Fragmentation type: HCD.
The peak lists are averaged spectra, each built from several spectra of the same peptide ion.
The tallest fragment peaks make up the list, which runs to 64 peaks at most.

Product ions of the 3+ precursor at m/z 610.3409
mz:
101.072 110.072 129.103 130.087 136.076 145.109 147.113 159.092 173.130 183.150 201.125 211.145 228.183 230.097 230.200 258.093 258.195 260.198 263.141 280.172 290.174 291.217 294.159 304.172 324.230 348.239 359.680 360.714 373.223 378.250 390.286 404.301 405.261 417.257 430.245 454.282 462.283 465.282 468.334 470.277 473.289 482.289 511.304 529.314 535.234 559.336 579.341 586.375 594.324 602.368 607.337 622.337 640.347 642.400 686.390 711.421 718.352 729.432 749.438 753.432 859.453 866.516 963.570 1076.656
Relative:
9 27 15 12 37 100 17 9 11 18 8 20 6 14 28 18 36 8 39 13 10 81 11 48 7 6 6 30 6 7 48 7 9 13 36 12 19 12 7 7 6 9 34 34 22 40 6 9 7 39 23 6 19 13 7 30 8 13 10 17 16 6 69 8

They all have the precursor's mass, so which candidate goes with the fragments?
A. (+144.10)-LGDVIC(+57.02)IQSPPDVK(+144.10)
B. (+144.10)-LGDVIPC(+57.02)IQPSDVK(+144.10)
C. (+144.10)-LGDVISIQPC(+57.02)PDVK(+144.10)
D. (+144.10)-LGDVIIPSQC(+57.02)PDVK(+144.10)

It is C, (+144.10)-LGDVISIQPC(+57.02)PDVK(+144.10).

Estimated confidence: 0.99
Peaks accounted for: y1 (291.217), y2 (390.286), y4 (602.368), y6 (859.453), y9²⁺ (594.324), b1 (258.195), b3 (430.245), b4 (529.314), b5 (642.400), b6 (729.432), b4-H2O (511.304), b6-H2O (711.421), a1 (230.200), imm(Q) (101.072), intact tag (145.109)